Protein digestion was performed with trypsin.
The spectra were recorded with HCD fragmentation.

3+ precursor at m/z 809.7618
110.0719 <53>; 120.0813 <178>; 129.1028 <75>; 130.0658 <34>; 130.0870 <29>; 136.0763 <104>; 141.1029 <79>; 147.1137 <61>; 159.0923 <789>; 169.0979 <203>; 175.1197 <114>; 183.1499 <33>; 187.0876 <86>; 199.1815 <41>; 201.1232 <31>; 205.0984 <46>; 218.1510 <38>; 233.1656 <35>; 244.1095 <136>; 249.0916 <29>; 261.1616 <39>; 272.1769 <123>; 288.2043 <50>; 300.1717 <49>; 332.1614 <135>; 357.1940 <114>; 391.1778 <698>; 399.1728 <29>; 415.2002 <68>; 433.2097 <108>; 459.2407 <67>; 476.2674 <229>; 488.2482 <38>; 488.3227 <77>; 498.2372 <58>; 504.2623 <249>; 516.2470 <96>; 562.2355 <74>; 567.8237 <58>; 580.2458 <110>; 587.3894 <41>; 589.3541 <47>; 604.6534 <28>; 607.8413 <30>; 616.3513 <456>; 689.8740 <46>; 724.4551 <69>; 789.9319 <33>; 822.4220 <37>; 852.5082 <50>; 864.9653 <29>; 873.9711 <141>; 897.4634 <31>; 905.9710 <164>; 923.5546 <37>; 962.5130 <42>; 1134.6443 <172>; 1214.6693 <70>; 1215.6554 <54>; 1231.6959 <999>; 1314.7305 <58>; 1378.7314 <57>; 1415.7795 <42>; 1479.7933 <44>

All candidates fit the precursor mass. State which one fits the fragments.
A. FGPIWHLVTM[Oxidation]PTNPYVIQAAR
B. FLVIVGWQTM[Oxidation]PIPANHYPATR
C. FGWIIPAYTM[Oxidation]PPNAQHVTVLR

C
Looking at matched b and y ions, we get 2 for A, 2 for B and 19 for C.

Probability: 99%
Annotation:
m/z 175.1197: y1
m/z 288.2043: y2
m/z 488.3227: y4
m/z 587.3894: y5
m/z 724.4551: y6
m/z 852.5082: y7
m/z 923.5546: y8
m/z 1134.6443: y10
m/z 567.8237: y10(2+)
m/z 1231.6959: y11
m/z 616.3513: y11(2+)
m/z 1378.7314: y12
m/z 689.8740: y12(2+)
m/z 1479.7933: y13
m/z 905.9710: y16(2+)
m/z 962.5130: y17(2+)
m/z 205.0984: b2
m/z 391.1778: b3
m/z 504.2623: b4
m/z 1214.6693: y11-17
m/z 607.8413: y11-17(2+)
m/z 1314.7305: y12-64
m/z 1415.7795: y13-64
m/z 873.9711: y16-64(2+)
m/z 897.4634: y16-17(2+)
m/z 187.0876: b2-18
m/z 476.2674: a4
m/z 141.1029: internal PA-28
m/z 169.0979: internal PA
m/z 201.1232: internal VT
m/z 244.1095: internal GW
m/z 249.0916: internal TM[Oxidation]
m/z 272.1769: internal WI-28
m/z 300.1717: internal WI
m/z 332.1614: internal PAY
m/z 357.1940: internal GWI
m/z 433.2097: internal PAYT
m/z 580.2458: internal PAYTM[Oxidation]
m/z 110.0719: immonium H
m/z 120.0813: immonium F
m/z 136.0763: immonium Y
m/z 159.0923: immonium W